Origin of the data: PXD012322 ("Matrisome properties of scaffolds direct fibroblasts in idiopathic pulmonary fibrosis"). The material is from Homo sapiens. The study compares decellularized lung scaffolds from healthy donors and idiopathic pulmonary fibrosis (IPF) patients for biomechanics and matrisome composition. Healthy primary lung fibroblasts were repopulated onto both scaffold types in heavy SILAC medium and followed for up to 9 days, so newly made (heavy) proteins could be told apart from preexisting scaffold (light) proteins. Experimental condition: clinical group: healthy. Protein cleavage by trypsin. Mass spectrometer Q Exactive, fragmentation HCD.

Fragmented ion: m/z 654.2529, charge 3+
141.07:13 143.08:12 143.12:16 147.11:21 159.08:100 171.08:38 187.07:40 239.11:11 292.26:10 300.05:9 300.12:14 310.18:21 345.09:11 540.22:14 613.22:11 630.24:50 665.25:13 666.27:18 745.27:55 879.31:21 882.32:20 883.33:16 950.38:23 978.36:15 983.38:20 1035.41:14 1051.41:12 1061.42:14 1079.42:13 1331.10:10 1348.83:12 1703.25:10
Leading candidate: DATDRC(+57.02)C(+57.02)VTHDC(+57.02)C(+57.02)YK (confidence 0.99)
PTMs: carbamidomethylation on C6, carbamidomethylation on C7, carbamidomethylation on C12 and carbamidomethylation on C13; Formula: C75H117N25O29S4; Calculated monoisotopic mass: 1959.7332 Da; Intensity explained: 69%; Bond coverage: 8 of 14; Species: Homo sapiens
Marked peaks:
147.11	y1 +K
310.18	y2 +Y
630.24	y4 +C(+57.02)C(+57.02)
745.27	y5 +D
882.32	y6 +H
983.38	y7 +T
187.07	b2 +DA
879.31	b7
978.36	b8 +V
1079.42	b9 +T
540.22	b9^2
666.27	b11^2 +HD
613.22	y4-NH3
1061.42	b9-H2O
159.08	a2
950.38	a8
239.11	int TH